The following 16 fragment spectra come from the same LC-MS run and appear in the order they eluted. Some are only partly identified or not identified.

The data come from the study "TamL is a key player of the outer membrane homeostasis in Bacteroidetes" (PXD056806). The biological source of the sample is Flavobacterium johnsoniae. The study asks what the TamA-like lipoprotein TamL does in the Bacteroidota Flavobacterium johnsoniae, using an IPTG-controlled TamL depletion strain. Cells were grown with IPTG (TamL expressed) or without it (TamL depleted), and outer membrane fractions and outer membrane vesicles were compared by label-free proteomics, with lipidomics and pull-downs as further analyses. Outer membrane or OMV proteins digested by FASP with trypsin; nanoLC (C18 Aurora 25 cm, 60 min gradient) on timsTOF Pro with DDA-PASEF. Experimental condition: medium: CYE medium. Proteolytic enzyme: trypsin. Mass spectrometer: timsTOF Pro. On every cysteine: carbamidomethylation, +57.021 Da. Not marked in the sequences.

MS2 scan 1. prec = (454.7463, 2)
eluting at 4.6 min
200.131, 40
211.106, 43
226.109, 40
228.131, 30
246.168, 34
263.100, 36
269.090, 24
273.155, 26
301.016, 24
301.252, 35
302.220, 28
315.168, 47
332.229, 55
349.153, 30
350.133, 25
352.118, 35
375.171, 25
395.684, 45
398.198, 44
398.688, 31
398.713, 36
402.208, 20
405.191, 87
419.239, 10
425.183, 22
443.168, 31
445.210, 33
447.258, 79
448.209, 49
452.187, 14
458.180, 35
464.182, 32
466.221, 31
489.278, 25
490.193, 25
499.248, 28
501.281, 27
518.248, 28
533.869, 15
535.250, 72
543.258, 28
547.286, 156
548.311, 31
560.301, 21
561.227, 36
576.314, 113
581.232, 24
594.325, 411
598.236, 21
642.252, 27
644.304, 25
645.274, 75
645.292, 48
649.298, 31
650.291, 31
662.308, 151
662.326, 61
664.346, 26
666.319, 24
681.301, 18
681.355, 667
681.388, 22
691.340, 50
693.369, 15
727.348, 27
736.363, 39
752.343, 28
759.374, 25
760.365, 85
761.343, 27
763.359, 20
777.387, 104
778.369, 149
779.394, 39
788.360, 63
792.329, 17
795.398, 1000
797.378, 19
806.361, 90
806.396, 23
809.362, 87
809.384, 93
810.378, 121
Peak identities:
y3 +GKK	332.229
y4 +D	447.258
y5 +F	594.325
y6 +S	681.355
y7 +N	795.398
y7(2+)	398.198
b2 +IN	228.131
b3 +S	315.168
y5-18	576.314
y7-18	777.387
y7-17	778.369
b2-17	211.106
b4-17	445.210
int. FD	263.100
int. SFD	350.133
Best hit: INSFDGKK [near certain]
PTMs: none
Molecular formula: C40H65N11O13
Observed mass: 907.478 Da

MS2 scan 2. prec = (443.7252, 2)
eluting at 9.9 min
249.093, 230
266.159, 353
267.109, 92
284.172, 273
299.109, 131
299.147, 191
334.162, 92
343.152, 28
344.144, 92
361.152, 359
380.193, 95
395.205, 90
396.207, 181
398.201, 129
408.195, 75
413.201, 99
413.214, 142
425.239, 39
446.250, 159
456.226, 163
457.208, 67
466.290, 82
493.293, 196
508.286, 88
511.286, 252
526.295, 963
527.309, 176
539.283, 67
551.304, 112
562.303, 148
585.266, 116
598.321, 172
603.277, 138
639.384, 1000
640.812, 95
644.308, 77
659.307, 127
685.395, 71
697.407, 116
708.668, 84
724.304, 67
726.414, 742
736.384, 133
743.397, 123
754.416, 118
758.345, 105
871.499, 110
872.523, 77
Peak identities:
y2 +HK	284.172
y3 +E	413.214
y4 +I	526.295
y5 +L	639.384
y6 +S	726.414
b3 +CSL	361.152
b5 +IE	603.277
y2-18	266.159
y3-18	395.205
y4-18	508.286
b4-18	456.226
b5-18	585.266
int. EH	267.109
int. IEH	380.193
Best hit: CSLIEHK [near certain]
PTMs: only the fixed ones
Molecular formula: C37H63N11O12S
Protein: Large ribosomal subunit protein bL17 (rplQ, A5FN14)
Observed mass: 885.436 Da

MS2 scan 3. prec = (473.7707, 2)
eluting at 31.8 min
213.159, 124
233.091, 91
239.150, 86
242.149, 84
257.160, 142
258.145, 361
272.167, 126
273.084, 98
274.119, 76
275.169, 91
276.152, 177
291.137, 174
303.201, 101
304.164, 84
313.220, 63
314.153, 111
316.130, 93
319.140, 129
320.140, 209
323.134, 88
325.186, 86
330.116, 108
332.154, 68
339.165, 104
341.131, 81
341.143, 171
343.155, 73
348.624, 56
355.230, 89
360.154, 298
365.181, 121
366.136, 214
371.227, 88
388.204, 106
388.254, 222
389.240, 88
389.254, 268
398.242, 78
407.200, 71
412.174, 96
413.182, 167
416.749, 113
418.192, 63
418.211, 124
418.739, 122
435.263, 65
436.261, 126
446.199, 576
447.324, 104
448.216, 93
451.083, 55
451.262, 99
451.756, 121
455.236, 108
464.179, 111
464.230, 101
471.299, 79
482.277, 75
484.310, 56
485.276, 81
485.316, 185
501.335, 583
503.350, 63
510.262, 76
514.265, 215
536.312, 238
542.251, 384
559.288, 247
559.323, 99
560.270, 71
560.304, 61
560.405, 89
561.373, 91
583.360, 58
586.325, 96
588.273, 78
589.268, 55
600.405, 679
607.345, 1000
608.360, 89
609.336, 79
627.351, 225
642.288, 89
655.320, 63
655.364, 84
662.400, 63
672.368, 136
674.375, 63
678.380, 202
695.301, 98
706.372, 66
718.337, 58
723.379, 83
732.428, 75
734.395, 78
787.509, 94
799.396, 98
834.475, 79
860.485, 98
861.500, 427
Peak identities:
y2 +QK	275.169
y3 +I	388.254
y4 +I	501.335
y5 +V	600.405
y7(2+) +S(-h2o)Y	416.749
b4	446.199
b5 +I	559.288
b6 +I	672.368
y2-18	257.160
y2-17	258.145
y3-17	371.227
y4-17	484.310
b5-17	542.251
a3	319.140
int. IIQ	355.230
Best hit: NS(-h2o)YVIIQK [very likely]
PTMs: dehydration on S2
Molecular formula: C44H71N11O12
Protein: Large ribosomal subunit protein uL3 (rplC, A5FMY1)
Observed mass: 945.527 Da

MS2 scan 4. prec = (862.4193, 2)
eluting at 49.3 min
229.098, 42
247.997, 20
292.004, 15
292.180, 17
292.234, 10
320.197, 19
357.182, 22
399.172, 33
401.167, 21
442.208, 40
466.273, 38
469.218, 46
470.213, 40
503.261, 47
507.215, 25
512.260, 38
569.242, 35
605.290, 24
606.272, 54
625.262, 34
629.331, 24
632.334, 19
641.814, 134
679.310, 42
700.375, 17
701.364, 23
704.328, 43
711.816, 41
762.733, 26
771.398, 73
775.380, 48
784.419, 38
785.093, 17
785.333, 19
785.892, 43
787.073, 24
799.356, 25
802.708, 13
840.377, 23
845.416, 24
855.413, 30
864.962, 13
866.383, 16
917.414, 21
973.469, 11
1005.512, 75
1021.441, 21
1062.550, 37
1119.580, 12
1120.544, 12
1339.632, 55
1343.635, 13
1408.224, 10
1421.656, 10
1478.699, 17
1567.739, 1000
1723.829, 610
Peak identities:
y4	466.273
y5 +Y	629.331
y6 +A	700.375
y7 +A	771.398
y9 +PH	1005.512
y9(2+)	503.261
y10 +G	1062.550
y11 +G	1119.580
y12(2+) +Y	641.814
y13 +G	1339.632
y15 +PM	1567.739
b5	442.208
y15-18(2+)	775.380
precursor	1723.829
Best hit: GVPMGYGGPHAAYFATK [near certain]
PTMs: none
Molecular formula: C80H114N20O21S
Protein: Glycine dehydrogenase (decarboxylating) (gcvP, A5FMT0)
Observed mass: 1722.824 Da

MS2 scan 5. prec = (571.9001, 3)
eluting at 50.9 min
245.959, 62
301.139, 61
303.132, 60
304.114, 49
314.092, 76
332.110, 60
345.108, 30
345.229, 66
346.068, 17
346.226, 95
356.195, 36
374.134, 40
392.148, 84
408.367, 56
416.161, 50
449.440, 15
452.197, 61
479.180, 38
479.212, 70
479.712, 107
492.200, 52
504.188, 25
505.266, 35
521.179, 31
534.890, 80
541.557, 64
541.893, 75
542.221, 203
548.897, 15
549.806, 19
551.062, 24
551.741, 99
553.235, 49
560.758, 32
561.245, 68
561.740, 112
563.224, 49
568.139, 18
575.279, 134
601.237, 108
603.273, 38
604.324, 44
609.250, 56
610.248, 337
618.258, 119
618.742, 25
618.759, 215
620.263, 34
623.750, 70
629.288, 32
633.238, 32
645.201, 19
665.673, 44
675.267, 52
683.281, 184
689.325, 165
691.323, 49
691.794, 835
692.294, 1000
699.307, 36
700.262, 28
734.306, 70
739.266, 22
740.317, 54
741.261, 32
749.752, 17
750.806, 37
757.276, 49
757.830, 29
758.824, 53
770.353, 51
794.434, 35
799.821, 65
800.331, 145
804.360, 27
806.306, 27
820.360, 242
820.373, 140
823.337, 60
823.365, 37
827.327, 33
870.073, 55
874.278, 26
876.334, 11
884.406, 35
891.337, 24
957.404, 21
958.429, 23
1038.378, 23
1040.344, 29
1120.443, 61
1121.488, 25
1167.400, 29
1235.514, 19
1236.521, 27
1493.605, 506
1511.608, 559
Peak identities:
y3 +LGR	345.229
y5 +DD	575.279
y6 +N	689.325
y7 +M	820.360
y8 +H	957.404
y8(2+)	479.212
y10 +DY	1235.514
y10(2+)	618.258
y11(2+) +F	691.794
y12 +E	1511.608
y13(2+) +S	799.821
b3 +N(deam)SE	332.110
b4 +F	479.180
b6 +DY	757.276
y9-18(2+)	551.741
y10-18(2+)	609.250
y11-17(2+)	683.281
y12-18	1493.605
b6-18	739.266
b8-18(2+)	504.188
a3	304.114
int. EFD-18	374.134
int. EFD	392.148
int. FDYH	563.224
y11(2+) M+1	692.294
y10 M+1	1236.521
Best hit: N(deam)SEFDYHMNDDLGR [very likely]
PTMs: deamidation on N1
Molecular formula: C71H100N20O28S
Observed mass: 1712.678 Da

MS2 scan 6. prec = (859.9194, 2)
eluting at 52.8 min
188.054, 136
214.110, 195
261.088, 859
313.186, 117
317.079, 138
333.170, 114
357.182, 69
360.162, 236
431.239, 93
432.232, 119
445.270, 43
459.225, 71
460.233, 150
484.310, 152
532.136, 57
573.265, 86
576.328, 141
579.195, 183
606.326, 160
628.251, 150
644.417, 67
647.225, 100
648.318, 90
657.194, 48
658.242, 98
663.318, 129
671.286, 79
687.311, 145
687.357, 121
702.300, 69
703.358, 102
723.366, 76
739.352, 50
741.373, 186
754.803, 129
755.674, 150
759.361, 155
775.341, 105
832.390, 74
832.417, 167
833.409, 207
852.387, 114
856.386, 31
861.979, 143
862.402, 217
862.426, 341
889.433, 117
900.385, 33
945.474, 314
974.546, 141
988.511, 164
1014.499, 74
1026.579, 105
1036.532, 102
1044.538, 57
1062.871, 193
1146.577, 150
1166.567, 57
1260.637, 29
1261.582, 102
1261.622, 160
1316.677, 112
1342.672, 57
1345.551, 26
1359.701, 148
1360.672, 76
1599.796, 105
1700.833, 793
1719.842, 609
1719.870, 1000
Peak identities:
y4	445.270
y6 +EQ(deam)	703.358
y7 +E	832.417
y8 +I	945.474
y10 +NS	1146.577
y12 +VN	1359.701
b2 +ME	261.088
b3 +V	360.162
b4 +V	459.225
b5 +N	573.265
b6 +N	687.311
y9-18	1014.499
y12-17	1342.672
int. VVN	313.186
Best hit: MEVVNNSIEEQ(deam)ANLK [very likely]
PTMs: deamidation on Q11
Molecular formula: C71H119N19O28S
Protein: Outer membrane protein, cobalt-zinc-cadmium efflux system (SAMN05444388_1216, A0A1M5VY65)
Observed mass: 1717.824 Da

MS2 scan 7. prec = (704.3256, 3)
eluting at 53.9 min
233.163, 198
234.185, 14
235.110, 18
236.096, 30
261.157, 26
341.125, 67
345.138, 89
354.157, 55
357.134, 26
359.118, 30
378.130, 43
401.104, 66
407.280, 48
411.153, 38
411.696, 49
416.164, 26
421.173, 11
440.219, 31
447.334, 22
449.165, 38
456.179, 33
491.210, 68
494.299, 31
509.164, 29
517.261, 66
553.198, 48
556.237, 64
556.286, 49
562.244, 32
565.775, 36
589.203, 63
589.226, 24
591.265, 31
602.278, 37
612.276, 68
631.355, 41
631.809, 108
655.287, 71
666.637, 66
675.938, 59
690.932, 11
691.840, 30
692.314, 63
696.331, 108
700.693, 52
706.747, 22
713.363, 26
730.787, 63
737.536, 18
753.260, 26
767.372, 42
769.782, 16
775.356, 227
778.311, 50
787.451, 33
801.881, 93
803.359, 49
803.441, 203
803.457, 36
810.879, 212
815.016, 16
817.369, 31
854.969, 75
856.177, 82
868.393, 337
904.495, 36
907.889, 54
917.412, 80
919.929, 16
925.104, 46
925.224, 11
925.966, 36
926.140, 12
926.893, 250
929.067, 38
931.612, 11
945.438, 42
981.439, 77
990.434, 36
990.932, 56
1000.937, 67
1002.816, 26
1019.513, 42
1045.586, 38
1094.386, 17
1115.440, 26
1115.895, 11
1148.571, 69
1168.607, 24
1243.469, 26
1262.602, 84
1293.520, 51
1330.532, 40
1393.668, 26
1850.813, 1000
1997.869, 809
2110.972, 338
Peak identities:
y4	494.299
y5 +H	631.355
y7 +TA	803.441
y8 +T	904.495
y9 +D	1019.513
y10 +Q(deam)	1148.571
y11 +N	1262.602
y11(2+)	631.809
y12(2+) +E	696.331
y14(2+) +GT	775.356
y15(2+) +A	810.879
y16(2+) +D	868.393
y17 +D	1850.813
y18 +F	1997.869
b2 +IF	261.157
b4 +DD	491.210
b5 +A	562.244
y10-18(2+)	565.775
y15-18(2+)	801.881
y18-18(2+)	990.434
y18-17(2+)	990.932
a2	233.163
int. SF	235.110
int. TEN	345.138
int. NQ(deam)D	359.118
int. FDD	378.130
int. FDDA	449.165
Best hit: IFDDAGTENQ(deam)DTTAHSFLK [likely]; else IFDDAGTEN(deam)QDTTAHSFLK [long shot]
Too few site-determining ions to place the modification firmly.
Protein: Uracil phosphoribosyltransferase (SAMN05444388_101904, A0A1M6PUK5)
Observed mass: 2109.955 Da

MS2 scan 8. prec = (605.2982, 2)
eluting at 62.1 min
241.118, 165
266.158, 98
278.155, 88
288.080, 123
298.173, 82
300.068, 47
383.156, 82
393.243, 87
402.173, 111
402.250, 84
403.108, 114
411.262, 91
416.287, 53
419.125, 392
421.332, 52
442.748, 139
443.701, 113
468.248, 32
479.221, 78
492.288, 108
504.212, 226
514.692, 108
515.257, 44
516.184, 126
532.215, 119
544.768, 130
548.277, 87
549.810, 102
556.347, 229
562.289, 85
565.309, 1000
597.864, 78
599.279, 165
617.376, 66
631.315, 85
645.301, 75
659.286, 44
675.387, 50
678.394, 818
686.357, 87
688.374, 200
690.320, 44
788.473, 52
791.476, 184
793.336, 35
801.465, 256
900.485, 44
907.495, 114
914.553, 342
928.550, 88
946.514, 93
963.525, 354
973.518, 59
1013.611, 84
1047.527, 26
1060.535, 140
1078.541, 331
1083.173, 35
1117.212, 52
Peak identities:
y3 +NLR	402.250
y4 +Y	565.309
y5 +I	678.394
y6 +L	791.476
y8 +GD	963.525
y9 +D	1078.541
b4	419.125
b5 +L	532.215
b6 +I	645.301
y4-17	548.277
y8-17	946.514
y9-18	1060.535
a5	504.212
Best hit: MDGDLIYNLR [near certain]
PTMs: none
Molecular formula: C52H84N14O17S
Protein: Nucleotide-binding universal stress protein, UspA family (SAMN05444388_12132, A0A1M5VZE2)
Observed mass: 1208.582 Da

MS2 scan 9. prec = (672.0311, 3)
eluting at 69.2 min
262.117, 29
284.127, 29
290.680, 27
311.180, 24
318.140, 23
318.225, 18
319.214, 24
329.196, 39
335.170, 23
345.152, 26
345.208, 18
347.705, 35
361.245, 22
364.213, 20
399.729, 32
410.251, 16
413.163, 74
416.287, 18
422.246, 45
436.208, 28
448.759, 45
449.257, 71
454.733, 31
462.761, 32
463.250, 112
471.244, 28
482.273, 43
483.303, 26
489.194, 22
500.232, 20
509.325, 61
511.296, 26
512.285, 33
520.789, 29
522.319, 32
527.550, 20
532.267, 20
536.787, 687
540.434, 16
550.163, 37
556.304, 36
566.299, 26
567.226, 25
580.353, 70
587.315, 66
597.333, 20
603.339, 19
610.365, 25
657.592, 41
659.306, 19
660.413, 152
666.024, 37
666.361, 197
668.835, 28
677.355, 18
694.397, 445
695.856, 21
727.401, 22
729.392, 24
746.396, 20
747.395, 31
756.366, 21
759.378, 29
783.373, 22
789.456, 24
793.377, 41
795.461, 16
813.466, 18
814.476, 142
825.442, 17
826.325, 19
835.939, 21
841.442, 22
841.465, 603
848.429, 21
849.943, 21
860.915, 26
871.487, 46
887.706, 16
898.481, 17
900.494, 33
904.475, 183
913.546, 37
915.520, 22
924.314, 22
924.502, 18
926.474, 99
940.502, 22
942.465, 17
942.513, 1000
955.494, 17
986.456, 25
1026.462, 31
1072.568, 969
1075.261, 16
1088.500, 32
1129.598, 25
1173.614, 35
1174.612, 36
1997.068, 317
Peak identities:
y4	416.287
y6 +PF	660.413
y7 +E	789.456
y8 +D	904.475
y10 +PA	1072.568
y10(2+)	536.787
y11 +T	1173.614
y11(2+)	587.315
b3 +GRP	311.180
b4 +V	410.251
b5 +V	509.325
b6 +A	580.353
b6(2+)	290.680
b7 +N	694.397
b7(2+)	347.705
b8 +F	841.465
b9 +T	942.513
b9-18	924.502
b9-18(2+)	462.761
b9-17(2+)	463.250
b13-18(2+)	668.835
precursor-18(3+)	666.024
precursor-17(3+)	666.361
int. NF	262.117
int. PAD	284.127
y11 M+1	1174.612
Best hit: GRPVVANFTPADEPFVIGK [near certain]
PTMs: none
Molecular formula: C93H144N24O26
Protein: Transketolase (SAMN05444388_10327, A0A1M5KEY9)
Observed mass: 2013.071 Da

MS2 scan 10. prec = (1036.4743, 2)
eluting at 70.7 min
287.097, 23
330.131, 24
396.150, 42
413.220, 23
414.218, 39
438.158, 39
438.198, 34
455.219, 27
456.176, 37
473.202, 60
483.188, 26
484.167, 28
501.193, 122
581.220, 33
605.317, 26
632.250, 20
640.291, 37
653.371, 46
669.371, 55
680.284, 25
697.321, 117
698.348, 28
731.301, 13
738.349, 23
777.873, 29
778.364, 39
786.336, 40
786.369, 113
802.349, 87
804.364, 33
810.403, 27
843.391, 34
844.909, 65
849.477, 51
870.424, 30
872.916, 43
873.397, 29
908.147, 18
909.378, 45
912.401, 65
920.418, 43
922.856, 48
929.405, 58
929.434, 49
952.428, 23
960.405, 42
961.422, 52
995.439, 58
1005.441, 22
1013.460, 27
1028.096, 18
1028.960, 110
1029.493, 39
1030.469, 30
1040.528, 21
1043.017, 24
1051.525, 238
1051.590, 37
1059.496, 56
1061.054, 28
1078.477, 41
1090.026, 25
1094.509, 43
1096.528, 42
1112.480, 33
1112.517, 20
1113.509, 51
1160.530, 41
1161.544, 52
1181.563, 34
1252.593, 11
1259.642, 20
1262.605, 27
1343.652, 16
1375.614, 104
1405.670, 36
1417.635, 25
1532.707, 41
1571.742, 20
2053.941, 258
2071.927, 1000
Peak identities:
y5	802.349
y6 +A	873.397
y7 +S	960.405
y8 +V	1059.496
y9 +T	1160.530
y11 +NT	1375.614
y13 +PV	1571.742
y13(2+)	786.369
y14(2+) +N	843.391
y16(2+) +N(deam)G	929.434
b3 +DVN(deam)	330.131
b5 +GN	501.193
b7 +PV	697.321
b9 +NT	912.401
b10 +T	1013.460
b11 +V	1112.517
y13-17(2+)	777.873
y16-18(2+)	920.418
b5-18	483.188
b5-17	484.167
b6-17	581.220
b7-17	680.284
b10-18	995.439
b11-18	1094.509
b12-18	1181.563
b13-18	1252.593
precursor	2071.927
int. N(deam)GN	287.097
Best hit: DVN(deam)GNPVNTTVSAYDYWR [very likely]
PTMs: deamidation on N3
Molecular formula: C91H130N24O32
Observed mass: 2070.934 Da

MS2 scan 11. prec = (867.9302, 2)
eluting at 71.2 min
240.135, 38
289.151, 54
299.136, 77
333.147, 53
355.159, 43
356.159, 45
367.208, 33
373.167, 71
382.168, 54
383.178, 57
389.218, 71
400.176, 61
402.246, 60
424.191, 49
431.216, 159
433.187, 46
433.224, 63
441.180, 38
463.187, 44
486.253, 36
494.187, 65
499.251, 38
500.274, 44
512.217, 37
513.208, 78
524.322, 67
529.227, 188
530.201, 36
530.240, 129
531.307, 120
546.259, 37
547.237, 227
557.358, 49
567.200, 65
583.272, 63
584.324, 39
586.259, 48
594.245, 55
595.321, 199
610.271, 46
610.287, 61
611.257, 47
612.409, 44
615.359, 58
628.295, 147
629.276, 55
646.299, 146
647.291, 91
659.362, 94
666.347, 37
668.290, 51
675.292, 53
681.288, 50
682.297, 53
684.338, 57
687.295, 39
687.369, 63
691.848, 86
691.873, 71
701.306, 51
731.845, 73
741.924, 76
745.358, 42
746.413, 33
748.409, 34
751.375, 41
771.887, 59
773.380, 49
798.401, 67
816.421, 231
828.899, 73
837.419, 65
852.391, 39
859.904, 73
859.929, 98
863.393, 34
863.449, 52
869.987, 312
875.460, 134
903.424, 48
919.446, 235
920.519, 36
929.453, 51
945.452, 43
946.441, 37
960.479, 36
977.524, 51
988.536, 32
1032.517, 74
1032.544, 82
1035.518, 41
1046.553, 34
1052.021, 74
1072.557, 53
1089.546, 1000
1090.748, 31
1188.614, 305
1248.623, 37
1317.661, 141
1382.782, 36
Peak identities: -
Best hit: none found
Observed mass: 1733.846 Da

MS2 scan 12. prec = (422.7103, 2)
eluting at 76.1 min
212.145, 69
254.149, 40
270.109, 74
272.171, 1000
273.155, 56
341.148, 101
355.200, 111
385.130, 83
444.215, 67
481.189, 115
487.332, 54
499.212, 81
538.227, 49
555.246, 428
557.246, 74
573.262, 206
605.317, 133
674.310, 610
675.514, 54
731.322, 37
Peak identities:
y2 +PR	272.171
y4 +GD	444.215
y6 +TE	674.310
b6	573.262
b3-18	254.149
b6-18	555.246
int. GDP	270.109
Best hit: GLTEGDPR [likely]
Observed mass: 843.406 Da

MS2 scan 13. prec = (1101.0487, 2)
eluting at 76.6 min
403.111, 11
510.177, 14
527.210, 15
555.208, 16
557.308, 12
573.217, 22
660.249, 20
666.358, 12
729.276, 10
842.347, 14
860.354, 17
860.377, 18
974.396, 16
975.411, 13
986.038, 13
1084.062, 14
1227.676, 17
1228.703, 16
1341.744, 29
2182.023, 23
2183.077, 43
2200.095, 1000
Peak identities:
y11	1227.676
y12 +N	1341.744
y19(2+)	986.038
b4	403.111
b6 +GI	573.217
b7 +S	660.249
b9 +SI	860.354
b10 +N	974.396
y10-17(2+)	557.308
b6-18	555.208
b8-18	729.276
b9-18	842.347
Best hit: DN(deam)GDGISSINPNNIESLTVLK [very likely]
PTMs: deamidation on N2
Molecular formula: C92H153N25O37
Protein: TonB-linked outer membrane protein, SusC/RagA family (SAMN05444388_10231, A0A1M5IDF3)
Observed mass: 2200.083 Da

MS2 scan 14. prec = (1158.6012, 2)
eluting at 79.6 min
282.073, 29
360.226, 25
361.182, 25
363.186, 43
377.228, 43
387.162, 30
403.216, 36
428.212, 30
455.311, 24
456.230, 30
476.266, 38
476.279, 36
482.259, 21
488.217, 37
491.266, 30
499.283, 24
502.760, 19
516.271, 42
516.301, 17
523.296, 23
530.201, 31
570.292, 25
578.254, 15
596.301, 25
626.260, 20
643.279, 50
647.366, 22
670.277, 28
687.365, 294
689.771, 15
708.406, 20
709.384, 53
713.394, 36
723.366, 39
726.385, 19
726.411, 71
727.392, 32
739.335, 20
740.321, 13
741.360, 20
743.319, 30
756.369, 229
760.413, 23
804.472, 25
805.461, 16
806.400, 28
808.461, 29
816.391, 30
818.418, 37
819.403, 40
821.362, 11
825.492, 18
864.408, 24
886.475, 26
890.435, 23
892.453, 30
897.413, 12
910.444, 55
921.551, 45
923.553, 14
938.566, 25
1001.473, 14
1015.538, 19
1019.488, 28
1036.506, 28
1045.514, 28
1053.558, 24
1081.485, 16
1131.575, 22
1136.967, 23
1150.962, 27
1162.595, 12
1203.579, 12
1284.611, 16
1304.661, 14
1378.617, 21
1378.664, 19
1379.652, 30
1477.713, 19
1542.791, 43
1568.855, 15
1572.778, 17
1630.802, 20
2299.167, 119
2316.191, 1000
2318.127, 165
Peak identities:
y3 +DTK	363.186
y4 +L	476.266
y6 +PN	687.365
y7 +M	818.418
y10 +LEA	1131.575
y12 +SC	1378.617
y13 +V	1477.713
y19(2+)	1045.514
b5	499.283
b7 +NI	726.411
b9 +LV	938.566
y9-17	1001.473
y14-18	1572.778
y19-18(2+)	1036.506
b5-17	482.259
b6-17	596.301
b7-18	708.406
b7-17	709.384
b9-17	921.551
precursor	2316.191
int. SANN	387.162
Best hit: LISANNILVSCLEAMPNLDTK [near certain]
PTMs: only the fixed ones
Molecular formula: C99H170N26O33S2
Protein: Ppx/GppA phosphatase family protein (SAMN05444388_10119, A0A1M5FMY7)
Observed mass: 2315.188 Da

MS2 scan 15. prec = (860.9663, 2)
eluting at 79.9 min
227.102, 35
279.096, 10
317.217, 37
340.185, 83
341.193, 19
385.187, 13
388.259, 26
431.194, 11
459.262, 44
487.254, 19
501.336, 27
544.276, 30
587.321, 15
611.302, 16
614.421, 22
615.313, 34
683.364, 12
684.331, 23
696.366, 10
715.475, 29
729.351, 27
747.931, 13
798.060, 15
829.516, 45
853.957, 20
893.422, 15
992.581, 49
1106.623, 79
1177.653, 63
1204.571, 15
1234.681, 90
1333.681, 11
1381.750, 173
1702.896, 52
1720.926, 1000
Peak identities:
y3 +GIK	317.217
y4 +A	388.259
y5 +L	501.336
y6 +L	614.421
y7 +T	715.475
y8 +N	829.516
y9 +Y	992.581
y10 +N	1106.623
y11 +A	1177.653
y12 +G	1234.681
y13 +F	1381.750
y14(2+) +I	747.931
b2 +PE	227.102
b3 +I	340.185
b4 +F	487.254
b5 +G	544.276
b6 +A	615.313
b7 +N	729.351
b12	1333.681
a4	459.262
a6	587.321
precursor	1720.926
Best hit: PEIFGANYNTLLAGIK [near certain]
PTMs: none
Molecular formula: C80H125N19O23
Observed mass: 1719.918 Da

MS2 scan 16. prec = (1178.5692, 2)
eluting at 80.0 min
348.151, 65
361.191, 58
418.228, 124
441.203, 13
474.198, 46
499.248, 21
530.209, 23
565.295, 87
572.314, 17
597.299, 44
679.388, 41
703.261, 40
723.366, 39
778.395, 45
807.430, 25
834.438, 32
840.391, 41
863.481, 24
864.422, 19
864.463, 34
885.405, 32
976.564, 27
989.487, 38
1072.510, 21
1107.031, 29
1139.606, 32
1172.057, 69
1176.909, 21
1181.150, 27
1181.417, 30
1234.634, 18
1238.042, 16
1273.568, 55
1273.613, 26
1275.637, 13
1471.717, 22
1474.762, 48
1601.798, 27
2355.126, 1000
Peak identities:
y4	418.228
y5 +F	565.295
y10	1139.606
y13 +SNM	1471.717
b8	885.405
Best hit: NVGIWDAESNMYLGQIFVN(deam)GK [likely]
Observed mass: 2355.124 Da